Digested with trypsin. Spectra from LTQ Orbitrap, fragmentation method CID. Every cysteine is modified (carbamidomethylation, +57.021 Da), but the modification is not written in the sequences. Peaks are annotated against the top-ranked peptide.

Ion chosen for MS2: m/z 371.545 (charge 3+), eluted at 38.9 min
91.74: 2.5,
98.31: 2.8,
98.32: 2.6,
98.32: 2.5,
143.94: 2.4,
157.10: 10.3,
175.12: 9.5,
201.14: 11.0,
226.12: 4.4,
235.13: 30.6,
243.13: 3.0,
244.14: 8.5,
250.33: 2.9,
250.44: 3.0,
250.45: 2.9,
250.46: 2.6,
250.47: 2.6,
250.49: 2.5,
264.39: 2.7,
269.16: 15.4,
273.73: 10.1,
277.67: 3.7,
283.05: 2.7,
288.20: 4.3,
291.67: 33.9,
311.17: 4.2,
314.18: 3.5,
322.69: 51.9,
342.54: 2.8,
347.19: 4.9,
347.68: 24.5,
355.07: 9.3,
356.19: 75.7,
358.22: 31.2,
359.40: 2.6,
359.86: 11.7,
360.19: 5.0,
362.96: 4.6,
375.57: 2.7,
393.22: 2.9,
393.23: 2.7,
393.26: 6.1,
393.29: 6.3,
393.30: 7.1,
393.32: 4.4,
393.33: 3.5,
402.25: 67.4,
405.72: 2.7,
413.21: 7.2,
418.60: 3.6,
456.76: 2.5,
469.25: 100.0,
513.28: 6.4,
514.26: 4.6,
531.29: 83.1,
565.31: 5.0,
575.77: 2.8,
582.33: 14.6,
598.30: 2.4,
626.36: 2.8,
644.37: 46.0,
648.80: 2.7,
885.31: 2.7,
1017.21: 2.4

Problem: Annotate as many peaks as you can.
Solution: 175.12 (y1 +R), 288.20 (y2 +L), 402.25 (y3 +N), 531.29 (y4 +E), 644.37 (y5 +L), 322.69 (y5++), 244.14 (b2 +RS), 469.25 (b4 +PQ), 235.13 (b4++), 582.33 (b5 +L), 291.67 (b5++), 356.19 (b6++ +E), 413.21 (b7++ +N), 513.28 (y4-H2O), 514.26 (y4-NH3), 626.36 (y5-H2O), 314.18 (y5-NH3++), 565.31 (b5-NH3), 347.19 (b6-H2O++), 347.68 (b6-NH3++), 226.12 (int(PQ)), 243.13 (int(LE))

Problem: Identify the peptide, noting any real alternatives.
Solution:
1) RSPQLENLR: near certain, 99%

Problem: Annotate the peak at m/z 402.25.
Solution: m/z 402.25 corresponds to y3, i.e. the last 3 residues (NLR), charge 1+.

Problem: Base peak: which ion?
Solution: The signal at m/z 469.25 is annotated b4: the first 4 residues (RSPQ), charge 1+.

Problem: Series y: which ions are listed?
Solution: y1, y2, y3, y4 and y5.